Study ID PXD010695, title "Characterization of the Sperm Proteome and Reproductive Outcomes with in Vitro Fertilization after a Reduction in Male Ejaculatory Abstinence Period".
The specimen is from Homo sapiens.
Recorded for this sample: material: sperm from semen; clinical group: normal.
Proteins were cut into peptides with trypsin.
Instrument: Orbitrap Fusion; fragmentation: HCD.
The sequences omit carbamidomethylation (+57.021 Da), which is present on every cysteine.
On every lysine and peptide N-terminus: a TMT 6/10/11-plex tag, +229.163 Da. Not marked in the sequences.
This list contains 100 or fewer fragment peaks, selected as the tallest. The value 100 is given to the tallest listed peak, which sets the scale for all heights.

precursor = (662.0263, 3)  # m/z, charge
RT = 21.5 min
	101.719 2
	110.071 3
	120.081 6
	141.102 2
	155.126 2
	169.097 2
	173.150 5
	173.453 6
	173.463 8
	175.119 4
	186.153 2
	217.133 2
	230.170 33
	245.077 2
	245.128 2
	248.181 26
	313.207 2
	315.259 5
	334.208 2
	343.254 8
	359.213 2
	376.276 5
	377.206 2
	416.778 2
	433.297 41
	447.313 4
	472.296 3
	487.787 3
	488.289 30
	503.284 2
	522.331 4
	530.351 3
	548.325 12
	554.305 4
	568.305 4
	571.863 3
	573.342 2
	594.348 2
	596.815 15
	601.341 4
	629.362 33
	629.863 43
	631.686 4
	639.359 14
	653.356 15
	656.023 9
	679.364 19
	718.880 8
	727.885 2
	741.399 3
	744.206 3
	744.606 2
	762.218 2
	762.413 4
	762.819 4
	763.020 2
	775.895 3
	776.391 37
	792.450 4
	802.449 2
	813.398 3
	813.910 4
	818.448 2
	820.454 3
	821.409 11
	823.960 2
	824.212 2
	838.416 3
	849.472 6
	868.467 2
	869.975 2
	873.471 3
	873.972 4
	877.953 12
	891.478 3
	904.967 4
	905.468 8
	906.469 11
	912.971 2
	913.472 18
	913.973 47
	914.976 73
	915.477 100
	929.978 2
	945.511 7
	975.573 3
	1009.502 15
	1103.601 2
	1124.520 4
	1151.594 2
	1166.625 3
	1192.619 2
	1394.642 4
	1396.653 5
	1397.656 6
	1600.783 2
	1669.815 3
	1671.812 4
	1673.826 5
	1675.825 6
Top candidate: LCKDCGIMDGK - confident
Mods: only the fixed ones
Monoisotopic mass: 1983.0560 Da
Precursor mass error: +0.5 ppm
Explained intensity: 33%
Bonds covered: 10 of 10
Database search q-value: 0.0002
Protein: Tubulin polymerization-promoting protein family member 2 (TPPP2, P59282)
Location: 33-43
Organism: Homo sapiens
Precursor neutral mass: 1983.057 Da
Stretches of unproven order: none
Marked peaks:
m/z 230.170: whole tag
m/z 315.259: a1
m/z 343.254: b1
m/z 376.276: y1
m/z 433.297: y2
m/z 488.289: b4(2+)
m/z 503.284: b2
m/z 548.325: y3
m/z 568.305: b5(2+)
m/z 596.815: b6(2+)
m/z 653.356: b7(2+)
m/z 656.023: precursor-18(3+)
m/z 679.364: y4
m/z 718.880: b8(2+)
m/z 741.399: y9(2+)
m/z 776.391: b9(2+)
m/z 792.450: y5
m/z 821.409: y10(2+)
m/z 849.472: y6
m/z 975.573: b4
m/z 1009.502: y7
m/z 1124.520: y8
m/z 1192.619: b6